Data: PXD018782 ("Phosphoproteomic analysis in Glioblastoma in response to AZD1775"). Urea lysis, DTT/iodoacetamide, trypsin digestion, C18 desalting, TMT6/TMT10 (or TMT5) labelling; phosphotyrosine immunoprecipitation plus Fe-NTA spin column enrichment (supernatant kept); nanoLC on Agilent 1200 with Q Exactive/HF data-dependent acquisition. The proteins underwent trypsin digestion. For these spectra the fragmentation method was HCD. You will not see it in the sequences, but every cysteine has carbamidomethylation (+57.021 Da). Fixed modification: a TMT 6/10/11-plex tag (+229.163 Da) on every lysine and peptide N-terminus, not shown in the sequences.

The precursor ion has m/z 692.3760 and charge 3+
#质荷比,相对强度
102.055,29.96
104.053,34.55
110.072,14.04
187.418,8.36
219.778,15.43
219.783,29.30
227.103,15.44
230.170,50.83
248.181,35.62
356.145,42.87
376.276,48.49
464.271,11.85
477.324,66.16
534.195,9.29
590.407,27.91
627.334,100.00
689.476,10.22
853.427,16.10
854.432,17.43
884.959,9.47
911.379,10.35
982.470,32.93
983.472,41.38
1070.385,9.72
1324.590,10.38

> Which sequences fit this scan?
SFYPEEVSSMVLTK
Match probability: 99%

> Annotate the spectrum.
627.33 = b3; 477.32 = y2; 230.17 = tag ion; 376.28 = y1; 356.15 = int. PEE; 104.05 = Imm-M; 982.47 = b6; 102.06 = Imm-E; 590.41 = y3; 854.43 = b5 13C; 853.43 = b5; 227.10 = int. PE; 464.27 = b2; 689.48 = y4